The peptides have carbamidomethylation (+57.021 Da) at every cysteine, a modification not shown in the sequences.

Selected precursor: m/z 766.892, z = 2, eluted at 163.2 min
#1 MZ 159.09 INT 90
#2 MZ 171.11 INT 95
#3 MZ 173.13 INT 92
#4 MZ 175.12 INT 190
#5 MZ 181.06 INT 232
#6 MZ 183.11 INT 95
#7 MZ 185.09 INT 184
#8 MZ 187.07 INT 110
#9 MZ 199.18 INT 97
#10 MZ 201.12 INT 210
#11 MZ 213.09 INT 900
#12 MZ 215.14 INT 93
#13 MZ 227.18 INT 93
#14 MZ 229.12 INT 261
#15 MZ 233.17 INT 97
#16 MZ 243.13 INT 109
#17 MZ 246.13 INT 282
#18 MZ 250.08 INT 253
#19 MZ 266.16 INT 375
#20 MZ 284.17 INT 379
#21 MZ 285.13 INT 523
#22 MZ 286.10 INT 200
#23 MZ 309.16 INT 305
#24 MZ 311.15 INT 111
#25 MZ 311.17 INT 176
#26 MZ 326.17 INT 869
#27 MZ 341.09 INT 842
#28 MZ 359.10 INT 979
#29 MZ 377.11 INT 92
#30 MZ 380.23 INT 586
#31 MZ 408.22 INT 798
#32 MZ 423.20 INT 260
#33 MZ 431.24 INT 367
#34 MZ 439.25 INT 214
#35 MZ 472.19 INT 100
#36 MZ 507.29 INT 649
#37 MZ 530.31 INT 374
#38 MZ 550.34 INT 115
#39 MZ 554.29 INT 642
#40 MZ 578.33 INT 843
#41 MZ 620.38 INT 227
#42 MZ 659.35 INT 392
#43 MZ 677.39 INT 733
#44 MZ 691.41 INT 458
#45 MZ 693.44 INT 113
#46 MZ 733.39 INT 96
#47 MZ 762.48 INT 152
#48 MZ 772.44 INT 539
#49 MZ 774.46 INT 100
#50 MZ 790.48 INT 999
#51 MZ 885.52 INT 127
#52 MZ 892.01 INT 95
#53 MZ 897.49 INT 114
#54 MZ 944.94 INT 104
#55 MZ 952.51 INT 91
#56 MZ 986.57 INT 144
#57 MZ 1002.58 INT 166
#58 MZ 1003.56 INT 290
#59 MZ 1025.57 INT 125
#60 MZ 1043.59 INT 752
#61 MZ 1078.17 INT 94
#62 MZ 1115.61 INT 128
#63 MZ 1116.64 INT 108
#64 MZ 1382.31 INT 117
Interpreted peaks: 284.17 -> y2 +HK, 431.24 -> y3 +F, 530.31 -> y4 +V, 659.35 -> y5 +E, 772.44 -> y6 +I, 885.52 -> y7 +I, 986.57 -> y8 +T, 1043.59 -> y9 +G, 377.11 -> b3 +ESC, 266.16 -> y2-H2O, 1025.57 -> y9-H2O, 359.10 -> b3-H2O, 472.19 -> b4-H2O
Proposed peptide: ESCLGTIIEVFHK
Est. probability: 0.99
Modifications: only the fixed ones
Molecular formula: C68H109N17O21S
Cleavages seen: 9 of 12
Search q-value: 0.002
Observed mass: 1531.769 Da
Termini: one end was not made by the enzyme

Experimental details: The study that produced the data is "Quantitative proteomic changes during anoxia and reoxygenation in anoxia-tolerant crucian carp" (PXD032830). Experimental condition: organism: Carassius carassius. Cleavage enzyme: trypsin. The data come from Q Exactive.